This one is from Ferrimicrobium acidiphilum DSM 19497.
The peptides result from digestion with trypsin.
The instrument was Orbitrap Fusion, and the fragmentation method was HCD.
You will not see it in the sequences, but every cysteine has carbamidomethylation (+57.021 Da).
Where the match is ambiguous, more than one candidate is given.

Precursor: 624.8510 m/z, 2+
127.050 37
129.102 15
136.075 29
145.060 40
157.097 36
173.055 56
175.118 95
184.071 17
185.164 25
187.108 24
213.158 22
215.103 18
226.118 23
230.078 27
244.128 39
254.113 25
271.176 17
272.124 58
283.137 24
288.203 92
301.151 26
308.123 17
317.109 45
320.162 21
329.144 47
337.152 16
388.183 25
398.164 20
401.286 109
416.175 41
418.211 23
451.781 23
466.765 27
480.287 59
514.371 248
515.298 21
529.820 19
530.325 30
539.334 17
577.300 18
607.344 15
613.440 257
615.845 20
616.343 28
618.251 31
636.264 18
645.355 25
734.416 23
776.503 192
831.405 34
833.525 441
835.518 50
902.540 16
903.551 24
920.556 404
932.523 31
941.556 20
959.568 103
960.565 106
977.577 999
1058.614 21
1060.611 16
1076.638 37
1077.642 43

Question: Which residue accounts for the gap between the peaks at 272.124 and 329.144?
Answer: Observed 57.020, residue mass 57.021, matched to glycine (G).

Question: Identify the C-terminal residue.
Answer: Arginine (R).

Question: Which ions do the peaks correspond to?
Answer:
977.577	y_9
833.525	y_7
920.556	y_8
613.440	y_5
514.371	y_4
776.503	y_6
401.286	y_3
960.565	y_9-H2O iso1
959.568	y_9-H2O
175.118	y_1
288.203	y_2
480.287	y_9-H2O^2+
272.124	b_3
173.055	b_2
329.144	b_4
1077.642	y_10 iso1
416.175	b_5
145.060	a_2
244.128	a_3
1076.638	y_10
157.097	int VG
618.251	b_7-H2O
136.075	imm(Y)
616.343	parent-NH3^2+
301.151	a_4
388.183	a_5
185.164	int VL-CO
254.113	b_3-H2O
187.108	int DV-CO
451.781	y_8-H2O^2+
213.158	int VL
320.162	int GYV
398.164	b_5-H2O
615.845	parent-H2O^2+
529.820	y_10-H2O^2+
215.103	int DV
636.264	b_7
308.123	int SGY
271.176	y_2-NH3
902.540	y_8-H2O
129.102	int VG-CO

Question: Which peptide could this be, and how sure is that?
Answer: {"GDVGSGYVLLLR": 0.99}

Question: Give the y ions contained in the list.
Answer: y1, y2, y3, y4, y5, y6, y7, y8, y9 and y10.

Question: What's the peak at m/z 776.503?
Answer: That's y_6 at m/z 776.503, in other words the last 6 residues (YVLLLR), charge 1+.